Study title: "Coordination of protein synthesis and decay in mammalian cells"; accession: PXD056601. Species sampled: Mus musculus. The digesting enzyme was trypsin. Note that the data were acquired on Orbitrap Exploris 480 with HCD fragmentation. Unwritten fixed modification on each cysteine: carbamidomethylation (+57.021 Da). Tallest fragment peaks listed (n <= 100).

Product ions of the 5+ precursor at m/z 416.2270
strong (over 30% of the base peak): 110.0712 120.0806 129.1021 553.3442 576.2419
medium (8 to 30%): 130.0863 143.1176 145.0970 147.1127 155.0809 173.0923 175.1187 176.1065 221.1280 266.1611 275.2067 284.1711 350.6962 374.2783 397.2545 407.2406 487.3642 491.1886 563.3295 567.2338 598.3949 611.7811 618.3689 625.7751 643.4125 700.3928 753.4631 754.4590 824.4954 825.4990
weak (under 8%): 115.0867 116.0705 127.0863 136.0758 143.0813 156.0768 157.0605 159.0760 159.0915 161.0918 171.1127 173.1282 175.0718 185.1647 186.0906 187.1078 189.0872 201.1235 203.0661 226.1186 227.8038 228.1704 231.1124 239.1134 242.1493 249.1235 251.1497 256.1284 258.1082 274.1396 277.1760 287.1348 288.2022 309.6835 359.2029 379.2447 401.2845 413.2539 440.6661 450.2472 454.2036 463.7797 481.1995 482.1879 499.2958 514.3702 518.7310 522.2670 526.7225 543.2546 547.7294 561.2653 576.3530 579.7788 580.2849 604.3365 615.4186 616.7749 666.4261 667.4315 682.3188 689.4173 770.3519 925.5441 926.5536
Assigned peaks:
* 110.0712 = immonium H
* 129.1021 = a2
* 130.0863 = y1-NH3
* 147.1127 = y1
* 275.2067 = y2
* 374.2783 = y3
* 487.3642 = y4
* 598.3949 = y5-NH3
* 615.4186 = y5
* 616.7749 = b11-H2O^2
* 625.7751 = b11^2
Rank 1: VGLTHTMEHEDVIQIVKK
Assignment confidence: 0.90
Theoretical neutral mass: 2076.1038 Da
Backbone bonds with an ion: 6 of 17
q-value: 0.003
Species: Mus musculus
Residues whose order the peaks leave open: V1-D11, V12-I13
Probable second peptide in the scan: FTATASLGVIHK [z=3] - b2 249.1235, y2 284.1711, y3 397.2545, y5 553.3442, y6 666.4261, y7 753.4631, y8 824.4954, y9 925.5441